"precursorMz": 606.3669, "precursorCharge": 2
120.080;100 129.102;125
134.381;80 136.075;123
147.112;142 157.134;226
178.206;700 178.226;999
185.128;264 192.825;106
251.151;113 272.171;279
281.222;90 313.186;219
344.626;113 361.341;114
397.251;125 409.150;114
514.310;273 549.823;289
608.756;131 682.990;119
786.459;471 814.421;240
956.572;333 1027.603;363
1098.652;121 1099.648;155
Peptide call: IAAGIFK(gg)HLK
Confidence in the match: secure
Formula: C57H94N16O13; Matched intensity: 42%; Bond coverage: 7 of 9; Source protein: BRO1 domain-containing protein BROX (BROX, Q5VW32); Taxon: Homo sapiens; Neutral mass: 1210.719 Da; Residues whose order the peaks leave open: F6-K7, H8-L9
Fragment assignments:
120.080,imm. F
129.102,y1-H2O
147.112,y1
157.134,a2
185.128,b2
251.151,internal HL
313.186,b4
397.251,y3
549.823,y9^2
786.459,y5
956.572,y7
1027.603,y8

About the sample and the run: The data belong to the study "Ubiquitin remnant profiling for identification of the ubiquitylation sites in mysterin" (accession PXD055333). Species: Homo sapiens. Conditions of this sample: strain: HEK293T; material: cells; genotype: mysterin RZ finger mutant (H4509A) overexpression; extract: K-ε-GG ubiquitin remnant peptide enrichment. Digestion enzyme: trypsin. Fragmentation: HCD; instrument: Orbitrap Fusion Lumos.